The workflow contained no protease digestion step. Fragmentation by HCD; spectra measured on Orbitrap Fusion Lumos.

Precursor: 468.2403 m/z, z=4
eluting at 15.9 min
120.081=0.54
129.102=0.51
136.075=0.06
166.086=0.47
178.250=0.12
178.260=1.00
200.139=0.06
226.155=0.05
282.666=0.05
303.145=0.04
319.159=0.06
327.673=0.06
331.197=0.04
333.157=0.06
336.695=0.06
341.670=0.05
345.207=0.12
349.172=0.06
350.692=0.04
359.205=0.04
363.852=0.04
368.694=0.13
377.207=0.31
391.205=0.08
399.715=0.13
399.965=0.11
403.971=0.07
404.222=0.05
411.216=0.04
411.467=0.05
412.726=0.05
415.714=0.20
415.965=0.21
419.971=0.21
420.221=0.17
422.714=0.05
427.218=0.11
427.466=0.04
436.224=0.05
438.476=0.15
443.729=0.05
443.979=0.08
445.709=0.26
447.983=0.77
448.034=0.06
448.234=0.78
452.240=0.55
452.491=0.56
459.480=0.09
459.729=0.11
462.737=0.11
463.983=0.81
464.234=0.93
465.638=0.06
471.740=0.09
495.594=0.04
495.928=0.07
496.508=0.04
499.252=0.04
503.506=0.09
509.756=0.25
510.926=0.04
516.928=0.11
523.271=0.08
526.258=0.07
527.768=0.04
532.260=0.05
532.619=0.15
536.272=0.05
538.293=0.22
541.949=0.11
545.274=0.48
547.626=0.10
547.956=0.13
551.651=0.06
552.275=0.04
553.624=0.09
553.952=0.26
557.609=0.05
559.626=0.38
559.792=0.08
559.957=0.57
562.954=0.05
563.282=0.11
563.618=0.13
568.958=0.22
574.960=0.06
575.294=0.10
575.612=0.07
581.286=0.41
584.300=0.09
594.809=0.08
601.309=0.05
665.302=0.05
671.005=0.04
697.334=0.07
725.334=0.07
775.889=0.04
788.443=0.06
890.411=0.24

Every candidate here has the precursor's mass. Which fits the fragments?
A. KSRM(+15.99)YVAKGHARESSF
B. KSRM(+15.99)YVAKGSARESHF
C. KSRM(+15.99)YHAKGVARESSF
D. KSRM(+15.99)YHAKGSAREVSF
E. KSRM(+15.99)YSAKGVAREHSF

B: KSRM(+15.99)YVAKGSARESHF. Ion types: b and y; matched: 12 for A, 14 for B, 6 for C, 6 for D and 6 for E.

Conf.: secure
Marked peaks: 166.09 = y1; 303.15 = y2; 890.41 = y8; 445.71 = y8++; 509.76 = y9++; 545.27 = y10++; 363.85 = y10+++; 594.81 = y11++; 552.28 = y14+++; 581.29 = y15+++; 341.67 = b5++; 391.21 = b6++; 523.27 = b14+++; 568.96 = b15+++; 536.27 = y10-H2O++; 665.30 = b5-NH3; 333.16 = b5-NH3++; 788.44 = b7-CH4SO; 775.89 = b14-NH3++; 452.24 = precursor-CH4SO++++; 463.98 = precursor-NH3++++; 120.08 = immonium F; 136.08 = immonium Y; 452.49 = precursor-CH4SO++++ 13C; 464.23 = precursor-NH3++++ 13C